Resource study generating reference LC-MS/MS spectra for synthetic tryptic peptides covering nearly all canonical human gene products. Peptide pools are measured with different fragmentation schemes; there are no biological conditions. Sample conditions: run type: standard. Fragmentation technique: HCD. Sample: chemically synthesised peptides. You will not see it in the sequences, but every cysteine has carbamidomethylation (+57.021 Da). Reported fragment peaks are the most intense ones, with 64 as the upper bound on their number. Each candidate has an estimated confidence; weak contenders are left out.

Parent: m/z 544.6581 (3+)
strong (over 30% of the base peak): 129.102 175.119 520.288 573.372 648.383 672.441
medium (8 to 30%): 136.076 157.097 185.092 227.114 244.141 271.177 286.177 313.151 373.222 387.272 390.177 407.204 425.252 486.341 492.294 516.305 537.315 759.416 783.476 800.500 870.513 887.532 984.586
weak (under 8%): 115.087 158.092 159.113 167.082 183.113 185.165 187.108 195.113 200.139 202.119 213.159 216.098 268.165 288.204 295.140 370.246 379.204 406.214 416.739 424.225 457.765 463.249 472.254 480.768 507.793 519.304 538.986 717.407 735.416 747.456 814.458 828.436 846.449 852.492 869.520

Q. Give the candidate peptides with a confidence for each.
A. SRYLKPSQVSVVIR
Conf.: confident

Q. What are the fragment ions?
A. y(1) (175.119), y(2) (288.204), y(3) (387.272), y(4) (486.341), y(5) (573.372), y(6) (672.441), y(7) (800.500), y(8) (887.532), y(9) (984.586), b(2) (244.141), b(3) (407.204), b(4) (520.288), b(5) (648.383), b(6)++ (373.222), b(7)++ (416.739), b(8)++ (480.768), y(1)-NH3 (158.092), y(2)-NH3 (271.177), y(3)-NH3 (370.246), y(7)-NH3 (783.476), y(8)-H2O (869.520), y(8)-NH3 (870.513), b(2)-NH3 (227.114), b(3)-NH3 (390.177), b(7)-H2O (814.458), b(8)-NH3++ (472.254), a(4) (492.294), precursor-NH3+++ (538.986), int(PS-CO) (157.097), int(VS-CO) (159.113), int(PS-H2O) (167.082), int(PS) (185.092), int(VI-CO) (185.165), int(VS) (187.108), int(VI) (213.159), int(SQ) (216.098), int(VSV-H2O) (268.165), int(VSV) (286.177), int(PSQ-H2O) (295.140), int(PSQ) (313.151), imm Y (136.076)